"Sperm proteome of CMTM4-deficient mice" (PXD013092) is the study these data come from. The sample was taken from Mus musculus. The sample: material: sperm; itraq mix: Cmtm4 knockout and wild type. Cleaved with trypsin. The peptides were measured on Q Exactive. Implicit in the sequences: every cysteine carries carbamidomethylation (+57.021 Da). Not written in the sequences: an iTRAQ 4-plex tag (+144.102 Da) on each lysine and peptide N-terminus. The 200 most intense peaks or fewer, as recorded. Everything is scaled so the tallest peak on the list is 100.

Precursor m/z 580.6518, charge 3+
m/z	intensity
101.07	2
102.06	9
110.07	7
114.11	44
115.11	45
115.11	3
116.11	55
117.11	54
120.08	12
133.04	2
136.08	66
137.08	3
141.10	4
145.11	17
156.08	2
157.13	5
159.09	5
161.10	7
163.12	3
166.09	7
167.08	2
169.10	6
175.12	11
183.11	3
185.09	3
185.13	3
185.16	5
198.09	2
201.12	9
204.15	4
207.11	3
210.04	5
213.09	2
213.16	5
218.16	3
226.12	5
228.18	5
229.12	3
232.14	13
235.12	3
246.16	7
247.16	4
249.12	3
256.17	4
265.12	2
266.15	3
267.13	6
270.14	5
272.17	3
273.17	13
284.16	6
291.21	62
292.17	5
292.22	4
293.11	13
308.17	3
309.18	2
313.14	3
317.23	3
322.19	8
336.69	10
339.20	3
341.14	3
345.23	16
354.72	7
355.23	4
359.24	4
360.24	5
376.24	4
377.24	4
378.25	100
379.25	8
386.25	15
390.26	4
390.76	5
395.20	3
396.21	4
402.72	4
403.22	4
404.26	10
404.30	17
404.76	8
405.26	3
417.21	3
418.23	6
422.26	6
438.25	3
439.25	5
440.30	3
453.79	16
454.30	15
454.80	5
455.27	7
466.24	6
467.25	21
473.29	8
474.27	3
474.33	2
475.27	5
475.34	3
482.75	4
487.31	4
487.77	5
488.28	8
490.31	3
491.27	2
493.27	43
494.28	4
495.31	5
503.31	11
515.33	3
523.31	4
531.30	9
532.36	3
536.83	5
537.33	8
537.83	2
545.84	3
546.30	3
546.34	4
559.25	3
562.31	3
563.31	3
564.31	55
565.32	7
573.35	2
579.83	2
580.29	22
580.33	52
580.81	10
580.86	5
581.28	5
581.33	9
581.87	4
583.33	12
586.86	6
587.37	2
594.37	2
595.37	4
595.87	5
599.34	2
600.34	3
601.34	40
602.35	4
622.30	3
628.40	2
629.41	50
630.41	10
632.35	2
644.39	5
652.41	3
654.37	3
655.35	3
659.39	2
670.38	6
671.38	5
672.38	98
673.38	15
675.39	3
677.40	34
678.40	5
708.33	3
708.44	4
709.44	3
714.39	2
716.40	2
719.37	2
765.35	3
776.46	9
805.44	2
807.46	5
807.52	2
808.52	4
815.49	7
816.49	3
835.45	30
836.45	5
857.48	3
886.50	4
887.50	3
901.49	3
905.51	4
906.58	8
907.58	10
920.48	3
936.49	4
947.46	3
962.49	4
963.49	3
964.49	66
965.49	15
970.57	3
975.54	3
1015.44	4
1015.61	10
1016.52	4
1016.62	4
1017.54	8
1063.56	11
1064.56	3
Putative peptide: QISQAYEVLADSK
Certainty: high, 99%
Molecular formula: C71[13C]6H126N18[15N]2O25
Theoretical neutral mass: 1738.9345 Da
Error: -0.5 ppm
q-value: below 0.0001
Protein: DnaJ homolog subfamily A member 1 (Dnaja1, P63037)
Measured neutral mass: 1738.934 Da
Labelled peaks: 101.07 -> Imm-Q, 102.06 -> Imm-E, 114.11 -> reporter, 115.11 -> reporter, 115.11 -> reporter, 116.11 -> reporter, 117.11 -> reporter, 136.08 -> Imm-Y, 137.08 -> Imm-Y 13C, 145.11 -> tag ion, 157.13 -> internal LA-CO, 183.11 -> internal IS-H2O, 185.13 -> internal LA, 185.16 -> internal VL-CO, 201.12 -> internal IS, 213.16 -> internal VL, 229.12 -> internal EV, 265.12 -> internal YE-CO, 273.17 -> b1, 291.21 -> y1, 292.22 -> y1 13C, 293.11 -> internal YE, 339.20 -> y5^2, 360.24 -> y2-H2O, 378.25 -> y2, 379.25 -> y2 13C, 386.25 -> b2, 455.27 -> b3-H2O, 473.29 -> b3, 475.27 -> y3-H2O, 493.27 -> y3, 494.28 -> y3 13C, 546.30 -> y4-H2O, 564.31 -> y4, 565.32 -> y4 13C, 573.35 -> a4, 583.33 -> b4-H2O, 601.34 -> b4, 602.35 -> b4 13C, 644.39 -> a5, 654.37 -> b5-H2O, 655.35 -> b5-NH3, 659.39 -> y5-H2O, 672.38 -> b5, 673.38 -> b5 13C, 677.40 -> y5, 678.40 -> y5 13C, 776.46 -> y6, 835.45 -> b6, 836.45 -> b6 13C, 905.51 -> y7, 936.49 -> a7, 947.46 -> b7-NH3, 964.49 -> b7, 965.49 -> b7 13C, 1063.56 -> b8, 1064.56 -> b8 13C